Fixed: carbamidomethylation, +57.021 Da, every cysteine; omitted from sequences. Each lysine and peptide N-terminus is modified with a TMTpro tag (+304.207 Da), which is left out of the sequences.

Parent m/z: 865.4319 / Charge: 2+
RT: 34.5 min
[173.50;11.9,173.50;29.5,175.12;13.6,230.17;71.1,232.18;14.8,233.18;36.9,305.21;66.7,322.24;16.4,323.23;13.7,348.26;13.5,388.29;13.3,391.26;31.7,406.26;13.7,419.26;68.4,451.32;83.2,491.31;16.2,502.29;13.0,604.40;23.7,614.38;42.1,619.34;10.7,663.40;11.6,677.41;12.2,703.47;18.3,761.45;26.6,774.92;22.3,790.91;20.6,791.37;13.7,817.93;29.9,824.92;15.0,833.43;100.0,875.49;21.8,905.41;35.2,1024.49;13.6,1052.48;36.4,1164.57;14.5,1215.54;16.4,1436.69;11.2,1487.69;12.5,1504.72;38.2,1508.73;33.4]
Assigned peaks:
  451.32 y1
  614.38 y2
  761.45 y3
  875.49 y4
  1164.57 y6
  419.26 b1
  502.29 b2-CH4SO
  791.37 b4-CH4SO
  905.41 b5-CH4SO
  1052.48 b6-CH4SO
  1215.54 b7-CH4SO
  391.26 a1
  833.43 precursor-CH4SO(2+)
  305.21 whole tag
First choice: NM(ox)CENFYK
Confidence: 0.99
Calculated mass: 1728.8461 Da | Precursor error: +1.8 ppm | Intensity explained: 51% | Backbone bonds with an ion: 6 of 7 | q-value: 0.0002 | Precursor neutral mass: 1728.849 Da

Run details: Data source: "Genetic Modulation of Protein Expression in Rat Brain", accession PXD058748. Sample origin: Rattus norvegicus. Sample details: material: whole brain. The proteins had been digested by trypsin. Precursors were fragmented using HCD; instrument: Orbitrap Fusion.